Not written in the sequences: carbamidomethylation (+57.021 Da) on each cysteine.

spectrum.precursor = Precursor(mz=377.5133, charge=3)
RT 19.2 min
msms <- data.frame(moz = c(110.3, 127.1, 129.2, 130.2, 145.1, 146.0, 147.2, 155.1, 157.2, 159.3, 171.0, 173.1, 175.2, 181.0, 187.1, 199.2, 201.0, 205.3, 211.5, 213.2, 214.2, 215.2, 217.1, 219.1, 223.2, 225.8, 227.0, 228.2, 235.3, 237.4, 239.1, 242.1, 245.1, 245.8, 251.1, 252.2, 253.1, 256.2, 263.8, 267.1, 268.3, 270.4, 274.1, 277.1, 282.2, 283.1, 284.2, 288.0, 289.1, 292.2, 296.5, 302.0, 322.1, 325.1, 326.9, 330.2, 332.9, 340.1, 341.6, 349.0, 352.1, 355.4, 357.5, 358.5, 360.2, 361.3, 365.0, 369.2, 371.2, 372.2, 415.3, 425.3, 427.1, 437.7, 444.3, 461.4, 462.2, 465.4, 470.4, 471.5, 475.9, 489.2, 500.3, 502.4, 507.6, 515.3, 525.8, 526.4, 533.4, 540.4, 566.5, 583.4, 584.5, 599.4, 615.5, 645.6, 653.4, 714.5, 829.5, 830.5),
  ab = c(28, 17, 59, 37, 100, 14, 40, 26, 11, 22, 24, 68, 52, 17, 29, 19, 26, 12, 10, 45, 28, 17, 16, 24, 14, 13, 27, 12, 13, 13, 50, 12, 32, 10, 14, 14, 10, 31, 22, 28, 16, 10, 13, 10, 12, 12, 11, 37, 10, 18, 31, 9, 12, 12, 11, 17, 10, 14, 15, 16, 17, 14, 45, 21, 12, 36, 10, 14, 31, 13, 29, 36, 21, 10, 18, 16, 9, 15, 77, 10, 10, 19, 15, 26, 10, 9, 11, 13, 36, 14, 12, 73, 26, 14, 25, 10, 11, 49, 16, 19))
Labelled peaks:
| m/z | ion |
|---|---|
| 175.2 | y1 +R |
| 425.3 | y3 +HL |
| 213.2 | y3++ |
| 526.4 | y4 +T |
| 583.4 | y5 +G |
| 292.2 | y5++ |
| 714.5 | y6 +M |
| 357.5 | y6++ |
| 239.1 | y6+++ |
| 829.5 | y7 +D |
| 415.3 | y7++ |
| 515.3 | y9++ +AE |
| 173.1 | b2 +TA |
| 157.2 | y1-H2O |
| 155.1 | b2-H2O |
| 145.1 | a2 |
| 274.1 | a3 |
| 584.5 | y5 M+1 |
Assignment: TAEDMGTHLR, probability 0.99
PTMs: none
Chemical formula: C45H75N15O17S
Theoretical neutral mass: 1129.5186 Da
Precursor mass error: -0.5 ppm
Share of listed intensity explained: 31%

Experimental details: Organism: Methylorubrum extorquens PA1. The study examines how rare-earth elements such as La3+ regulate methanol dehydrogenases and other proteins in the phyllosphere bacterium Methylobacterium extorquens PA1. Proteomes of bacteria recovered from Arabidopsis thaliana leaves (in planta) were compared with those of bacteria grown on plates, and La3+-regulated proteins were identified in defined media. Enzyme: trypsin. Mass spectrometer: Orbitrap Fusion. Fragmentation method: HCD. MS2 resolution: low (0.5 m/z tolerance).